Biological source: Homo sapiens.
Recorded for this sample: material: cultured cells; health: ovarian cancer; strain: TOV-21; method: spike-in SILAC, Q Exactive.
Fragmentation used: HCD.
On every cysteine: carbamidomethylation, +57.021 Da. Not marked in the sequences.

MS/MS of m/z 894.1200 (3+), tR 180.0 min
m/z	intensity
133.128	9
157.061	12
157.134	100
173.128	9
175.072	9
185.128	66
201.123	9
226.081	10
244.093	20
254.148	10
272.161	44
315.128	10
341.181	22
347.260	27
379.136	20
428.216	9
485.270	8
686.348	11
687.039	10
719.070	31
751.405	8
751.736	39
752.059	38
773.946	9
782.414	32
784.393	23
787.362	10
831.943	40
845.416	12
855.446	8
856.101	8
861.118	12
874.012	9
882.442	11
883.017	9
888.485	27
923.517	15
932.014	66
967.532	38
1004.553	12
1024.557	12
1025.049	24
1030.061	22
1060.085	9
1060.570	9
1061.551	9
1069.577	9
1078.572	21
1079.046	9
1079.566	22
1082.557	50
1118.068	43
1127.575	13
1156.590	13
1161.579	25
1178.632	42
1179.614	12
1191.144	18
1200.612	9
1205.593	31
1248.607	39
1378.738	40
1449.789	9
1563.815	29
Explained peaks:
m/z 157.134: a2+
m/z 932.014: y19++
m/z 185.128: b2+
m/z 1082.557: y22++
m/z 272.161: b3+
m/z 1118.068: y23++
m/z 831.943: y17++
m/z 1248.607: y26++
m/z 967.532: y20++
m/z 782.414: y16++
m/z 1563.815: y16+
m/z 888.485: y18++
m/z 1161.579: y24++
m/z 1025.049: y21++
m/z 341.181: b4-H2O+
m/z 157.061: internal SS-H2O
m/z 254.148: b3-H2O+
m/z 173.128: internal LS-CO
m/z 201.123: internal LS
m/z 175.072: internal SS
m/z 428.216: b5-H2O+
Candidates, best first:
1. ALSSSADDASLVN(deam)ASISSSVKATSPVKS, probability 90%
Molecular formula: C111H190N30O46
Monoisotopic mass: 2679.3450 Da
Precursor error: -2.6 ppm
Intensity explained: 51%
Cleavages seen: 11 of 27
Protein match: Anillin (ANLN, Q9NQW6)
Residues: 272-299
Neutral mass: 2679.338 Da
Stretches of unproven order: A1-L2, N13-S28